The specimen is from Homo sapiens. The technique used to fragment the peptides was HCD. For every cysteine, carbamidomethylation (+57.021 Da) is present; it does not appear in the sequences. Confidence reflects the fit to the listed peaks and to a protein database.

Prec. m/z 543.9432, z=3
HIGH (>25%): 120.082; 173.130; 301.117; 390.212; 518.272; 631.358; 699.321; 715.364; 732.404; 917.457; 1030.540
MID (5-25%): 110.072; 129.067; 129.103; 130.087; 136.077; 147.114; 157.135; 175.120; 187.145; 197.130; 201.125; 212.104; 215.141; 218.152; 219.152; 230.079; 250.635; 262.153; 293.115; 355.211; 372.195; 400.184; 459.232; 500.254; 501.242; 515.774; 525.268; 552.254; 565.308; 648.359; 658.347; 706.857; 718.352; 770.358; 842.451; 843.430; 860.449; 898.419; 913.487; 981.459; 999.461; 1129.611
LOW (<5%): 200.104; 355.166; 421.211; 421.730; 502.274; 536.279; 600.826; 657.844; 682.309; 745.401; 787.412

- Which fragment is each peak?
  147.114 = y1 +K, 218.152 = y2 +A, 355.211 = y3 +H, 745.401 = y6 +DKF, 917.457 = y8 +GD, 459.232 = y8²⁺, 1030.540 = y9 +L, 515.774 = y9²⁺, 1129.611 = y10 +V, 565.308 = y10²⁺, 600.826 = y11²⁺ +A, 657.844 = y12²⁺ +N, 715.364 = y13²⁺ +D, 201.125 = b2 +SL, 706.857 = b13²⁺, 129.103 = y1-H2O, 130.087 = y1-NH3, 173.130 = a2, 301.117 = internal-DNA, 400.184 = internal-DNAV, 110.072 = imm. H, 120.082 = imm. F

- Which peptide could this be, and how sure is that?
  {"SLDNAVLGDDKFHAK": "90%"}
Probably mixed in: KYEMFAQTLQQSR [z=3] - 175.120 = y1, 262.153 = y2, 390.212 = y3, 421.211 = b3, 518.272 = y4, 552.254 = b4, 631.358 = y5, 699.321 = b5, 732.404 = y6, 770.358 = b6, 898.419 = b7